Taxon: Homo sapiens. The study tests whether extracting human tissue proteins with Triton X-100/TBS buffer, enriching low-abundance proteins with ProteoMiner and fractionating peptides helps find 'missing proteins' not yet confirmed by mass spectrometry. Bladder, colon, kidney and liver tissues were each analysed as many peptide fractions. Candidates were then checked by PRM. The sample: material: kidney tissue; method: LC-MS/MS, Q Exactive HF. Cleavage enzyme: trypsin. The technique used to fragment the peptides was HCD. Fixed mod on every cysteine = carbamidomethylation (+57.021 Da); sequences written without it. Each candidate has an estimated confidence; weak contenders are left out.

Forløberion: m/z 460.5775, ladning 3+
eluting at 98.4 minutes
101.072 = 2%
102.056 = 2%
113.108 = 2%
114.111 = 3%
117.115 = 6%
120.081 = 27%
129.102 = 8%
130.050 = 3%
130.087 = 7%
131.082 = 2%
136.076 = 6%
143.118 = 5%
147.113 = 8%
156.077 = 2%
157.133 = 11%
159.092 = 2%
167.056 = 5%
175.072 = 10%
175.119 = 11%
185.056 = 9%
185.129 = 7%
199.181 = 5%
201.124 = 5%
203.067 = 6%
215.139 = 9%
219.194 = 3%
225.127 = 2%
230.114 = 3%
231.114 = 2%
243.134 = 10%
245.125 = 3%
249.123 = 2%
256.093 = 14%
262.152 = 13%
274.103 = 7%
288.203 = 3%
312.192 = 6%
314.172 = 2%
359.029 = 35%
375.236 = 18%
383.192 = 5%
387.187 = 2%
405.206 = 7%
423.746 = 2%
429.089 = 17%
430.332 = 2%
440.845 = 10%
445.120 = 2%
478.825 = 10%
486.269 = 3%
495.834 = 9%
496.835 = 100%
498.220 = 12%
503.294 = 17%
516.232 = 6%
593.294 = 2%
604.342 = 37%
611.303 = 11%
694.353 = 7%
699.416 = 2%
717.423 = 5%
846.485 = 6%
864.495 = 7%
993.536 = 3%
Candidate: DSALEFLTQLSR
Probability: 99%
PTMs: none
Monoisotopic mass: 1378.7092 Da
Mass error: +1.0 ppm
Share of listed intensity explained: 40%
Cleavages seen: 10 of 11
Species: Homo sapiens
Residues whose order the peaks leave open: D1-S2
Fragment matches:
101.07: Q immonium
102.06: E immonium
120.08: F immonium
175.07: a2
175.12: y1
185.06: b2-H2O
203.07: b2
245.13: y2-NH3
256.09: b3-H2O
262.15: y2
274.10: b3
314.17: int ALE
375.24: y3
387.19: b4
423.75: y7-H2O^2+
486.27: y4-NH3
498.22: b5-H2O
503.29: y4
516.23: b5
604.34: y5
699.42: y6-H2O
717.42: y6
846.49: y7-H2O
864.50: y7
993.54: y8